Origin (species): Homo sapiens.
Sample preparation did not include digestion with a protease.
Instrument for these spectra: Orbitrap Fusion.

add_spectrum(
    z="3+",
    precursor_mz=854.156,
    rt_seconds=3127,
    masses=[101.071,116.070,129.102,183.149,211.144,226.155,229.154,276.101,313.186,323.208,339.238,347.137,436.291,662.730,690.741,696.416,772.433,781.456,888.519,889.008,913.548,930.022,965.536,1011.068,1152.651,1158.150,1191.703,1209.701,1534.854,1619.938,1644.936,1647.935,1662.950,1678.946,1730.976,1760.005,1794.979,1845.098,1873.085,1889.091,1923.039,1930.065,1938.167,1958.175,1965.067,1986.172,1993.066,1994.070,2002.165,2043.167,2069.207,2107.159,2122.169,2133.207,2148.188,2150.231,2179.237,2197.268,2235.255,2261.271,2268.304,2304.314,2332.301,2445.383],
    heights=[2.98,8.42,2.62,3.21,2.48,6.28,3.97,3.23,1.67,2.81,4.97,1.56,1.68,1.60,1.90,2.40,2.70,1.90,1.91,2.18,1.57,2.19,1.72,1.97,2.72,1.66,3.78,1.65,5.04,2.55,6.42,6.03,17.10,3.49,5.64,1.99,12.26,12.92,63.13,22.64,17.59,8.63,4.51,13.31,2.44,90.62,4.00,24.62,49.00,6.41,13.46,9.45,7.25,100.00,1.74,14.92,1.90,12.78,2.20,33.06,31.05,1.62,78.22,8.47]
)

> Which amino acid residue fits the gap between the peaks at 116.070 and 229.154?
The gap equals 113.084 and corresponds to leucine or isoleucine (L/I), which has a residue mass of 113.084.

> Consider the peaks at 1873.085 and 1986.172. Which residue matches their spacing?
gap=113.087; residue=leucine or isoleucine (L/I); residue mass=113.084

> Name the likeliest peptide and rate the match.
LPKPPKPVSKMRMATPLLM[Oxidation]QALP, 98%

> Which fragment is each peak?
- 101.071: immonium Q
- 116.070: y1
- 183.149: a2
- 211.144: b2
- 226.155: internal PK
- 229.154: y2
- 276.101: internal M[Oxidation]Q
- 313.186: internal QAL
- 323.208: internal PKP
- 339.238: b3
- 347.137: internal M[Oxidation]QA
- 436.291: b4
- 781.456: b14++
- 1158.150: b21-NH3++
- 1644.936: b15-H2O
- 1662.950: b15
- 1760.005: b16
- 1845.098: a17
- 1873.085: b17
- 1958.175: a18
- 1986.172: b18
- 2069.207: b19-CH4SO
- 2107.159: y19-H2O
- 2133.207: b19
- 2197.268: b20-CH4SO
- 2261.271: b20
- 2268.304: b21-CH4SO
- 2304.314: a21
- 2332.301: b21
- 2445.383: b22